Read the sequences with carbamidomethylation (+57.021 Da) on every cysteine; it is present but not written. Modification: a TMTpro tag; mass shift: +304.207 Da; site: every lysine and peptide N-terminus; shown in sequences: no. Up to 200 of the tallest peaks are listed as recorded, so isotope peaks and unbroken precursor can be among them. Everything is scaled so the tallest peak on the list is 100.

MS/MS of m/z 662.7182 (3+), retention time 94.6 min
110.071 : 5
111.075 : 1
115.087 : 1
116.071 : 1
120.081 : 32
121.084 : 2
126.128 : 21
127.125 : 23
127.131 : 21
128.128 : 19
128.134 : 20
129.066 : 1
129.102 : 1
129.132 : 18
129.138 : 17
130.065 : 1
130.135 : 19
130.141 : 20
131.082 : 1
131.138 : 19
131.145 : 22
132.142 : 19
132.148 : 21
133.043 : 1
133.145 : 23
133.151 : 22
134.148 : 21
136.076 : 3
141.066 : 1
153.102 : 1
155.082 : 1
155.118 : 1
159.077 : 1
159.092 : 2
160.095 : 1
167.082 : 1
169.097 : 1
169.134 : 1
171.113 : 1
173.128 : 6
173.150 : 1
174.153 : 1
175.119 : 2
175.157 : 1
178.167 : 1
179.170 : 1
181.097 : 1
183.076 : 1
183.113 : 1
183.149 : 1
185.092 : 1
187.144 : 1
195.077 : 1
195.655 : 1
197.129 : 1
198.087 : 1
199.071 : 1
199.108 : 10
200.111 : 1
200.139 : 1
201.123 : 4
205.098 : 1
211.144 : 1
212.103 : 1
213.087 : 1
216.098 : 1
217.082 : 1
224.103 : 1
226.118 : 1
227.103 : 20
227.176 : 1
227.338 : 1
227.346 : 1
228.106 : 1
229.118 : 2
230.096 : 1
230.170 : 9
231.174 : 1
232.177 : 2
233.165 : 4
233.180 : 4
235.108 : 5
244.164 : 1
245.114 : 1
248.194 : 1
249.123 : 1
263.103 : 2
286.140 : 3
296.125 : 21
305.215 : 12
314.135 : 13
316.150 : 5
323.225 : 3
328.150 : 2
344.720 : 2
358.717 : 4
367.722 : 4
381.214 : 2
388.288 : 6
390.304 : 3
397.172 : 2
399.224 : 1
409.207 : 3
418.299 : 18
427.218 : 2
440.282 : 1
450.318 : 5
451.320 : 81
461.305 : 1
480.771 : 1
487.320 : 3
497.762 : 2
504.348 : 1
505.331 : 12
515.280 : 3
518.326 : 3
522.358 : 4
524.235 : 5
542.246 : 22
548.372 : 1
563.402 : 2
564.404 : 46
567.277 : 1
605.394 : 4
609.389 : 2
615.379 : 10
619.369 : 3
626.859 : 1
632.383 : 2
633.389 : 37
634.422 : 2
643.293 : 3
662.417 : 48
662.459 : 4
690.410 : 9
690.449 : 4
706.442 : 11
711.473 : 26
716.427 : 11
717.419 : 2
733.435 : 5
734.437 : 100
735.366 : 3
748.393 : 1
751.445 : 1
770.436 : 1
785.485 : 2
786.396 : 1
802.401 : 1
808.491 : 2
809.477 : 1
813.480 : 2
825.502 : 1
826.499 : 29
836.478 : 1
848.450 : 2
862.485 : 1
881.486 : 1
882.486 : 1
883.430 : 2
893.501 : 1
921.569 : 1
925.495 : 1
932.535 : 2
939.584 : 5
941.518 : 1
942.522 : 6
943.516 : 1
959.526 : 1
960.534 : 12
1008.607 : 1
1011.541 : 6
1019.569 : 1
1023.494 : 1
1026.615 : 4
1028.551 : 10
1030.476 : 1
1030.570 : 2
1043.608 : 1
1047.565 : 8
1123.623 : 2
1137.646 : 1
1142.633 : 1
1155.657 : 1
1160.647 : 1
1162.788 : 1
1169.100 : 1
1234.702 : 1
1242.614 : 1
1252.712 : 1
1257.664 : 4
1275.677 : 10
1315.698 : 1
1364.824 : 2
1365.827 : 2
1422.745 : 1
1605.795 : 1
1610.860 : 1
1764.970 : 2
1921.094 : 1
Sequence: LSQTPESLDFLK (prob. 99%)
Share of listed intensity explained: 79%; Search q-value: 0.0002; Protein match: Unconventional myosin-Ie (Myo1e, Q63356); Position in protein: 1007-1018; Observed mass: 1985.133 Da; Order not fixed by the main ion series: none
Fragment ions: [(120.081, "F immonium"), (121.084, "F immonium M+1"), (126.128, "tag reporter"), (127.125, "tag reporter"), (127.131, "tag reporter"), (128.128, "tag reporter"), (128.134, "tag reporter"), (129.132, "tag reporter"), (129.138, "tag reporter"), (130.135, "tag reporter"), (130.141, "tag reporter"), (131.138, "tag reporter"), (131.145, "tag reporter"), (132.142, "tag reporter"), (132.148, "tag reporter"), (133.145, "tag reporter"), (133.151, "tag reporter"), (134.148, "tag reporter"), (171.113, "internal-TP-CO"), (173.128, "internal-SL-CO"), (181.097, "internal-TP-H2O"), (183.113, "internal-SL-H2O"), (198.087, "internal-SQ-H2O"), (199.071, "internal-ES-H2O"), (199.108, "internal-TP"), (200.111, "internal-TP M+1"), (201.123, "internal-SL"), (216.098, "internal-SQ"), (217.082, "internal-ES"), (227.103, "internal-PE"), (229.118, "internal-LD"), (235.108, "internal-DF-CO"), (263.103, "internal-DF"), (296.125, "internal-PES-H2O"), (305.215, "tag ion"), (314.135, "internal-PES"), (316.150, "internal-SLD"), (328.150, "internal-TPE"), (390.304, "a1"), (418.299, "b1"), (427.218, "internal-PESL"), (451.320, "y1"), (487.320, "b2-H2O"), (505.331, "b2"), (542.246, "internal-PESLD"), (564.404, "y2"), (605.394, "a3"), (615.379, "b3-H2O"), (626.859, "y8++"), (633.389, "b3"), (706.442, "a4"), (711.473, "y3"), (716.427, "b4-H2O"), (734.437, "b4"), (808.491, "y4-H2O"), (809.477, "y4-NH3"), (813.480, "b5-H2O"), (826.499, "y4"), (921.569, "y5-H2O"), (932.535, "a6"), (939.584, "y5"), (942.522, "b6-H2O"), (960.534, "b6"), (1008.607, "y6-H2O"), (1019.569, "a7"), (1026.615, "y6"), (1047.565, "b7"), (1137.646, "y7-H2O"), (1142.633, "b8-H2O"), (1155.657, "y7"), (1160.647, "b8"), (1234.702, "y8-H2O"), (1252.712, "y8"), (1257.664, "b9-H2O"), (1275.677, "b9"), (1422.745, "b10")]

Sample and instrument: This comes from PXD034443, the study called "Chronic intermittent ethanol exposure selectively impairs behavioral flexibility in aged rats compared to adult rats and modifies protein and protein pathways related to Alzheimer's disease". The sample was obtained from Rattus norvegicus. Sample conditions: material: hippocampus; time: young adult (8 weeks old at start); tmt mix: ethanol gavage and water gavage rats; fraction: 5. Protein cleavage by trypsin. Source instrument: Q Exactive HF.